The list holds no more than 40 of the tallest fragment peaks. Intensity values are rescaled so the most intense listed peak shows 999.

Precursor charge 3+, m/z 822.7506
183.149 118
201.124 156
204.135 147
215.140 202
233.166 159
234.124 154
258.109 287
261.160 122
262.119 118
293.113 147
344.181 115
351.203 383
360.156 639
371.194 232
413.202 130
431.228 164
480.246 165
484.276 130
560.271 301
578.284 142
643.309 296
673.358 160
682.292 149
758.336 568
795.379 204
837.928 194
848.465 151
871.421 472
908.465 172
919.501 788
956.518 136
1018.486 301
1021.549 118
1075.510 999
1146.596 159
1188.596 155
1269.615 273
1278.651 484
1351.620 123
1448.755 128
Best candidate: GAELIIHNAPFDIGFIDYEFGK
Estimated confidence: 0.99
Alternatives: none found
Modifications: none | Precursor mass error: +1.3 ppm | Explained intensity: 69% | Observed mass: 2465.230 Da | Residues whose order the peaks leave open: G1-E3, I6-N8, P10-D12, G21-K22
Assigned peaks:
- 1075.51: y9
- 919.50: b9
- 360.16: int PFD
- 758.34: y6
- 1278.65: b12
- 871.42: y7
- 351.20: y3
- 1018.49: y8
- 643.31: y5
- 258.11: b3
- 371.19: b4
- 480.25: y4
- 233.17: int FI-CO
- 1146.60: b11-NH3
- 1188.60: y10
- 848.47: b8
- 293.11: int YE
- 204.14: y2
- 484.28: b5
- 1448.76: b14
- 261.16: int FI

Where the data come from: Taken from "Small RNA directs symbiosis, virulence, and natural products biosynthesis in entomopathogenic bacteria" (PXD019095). Sample organism: Photorhabdus laumondii. The protease here was trypsin. Measurements were performed with Q Exactive as the instrument.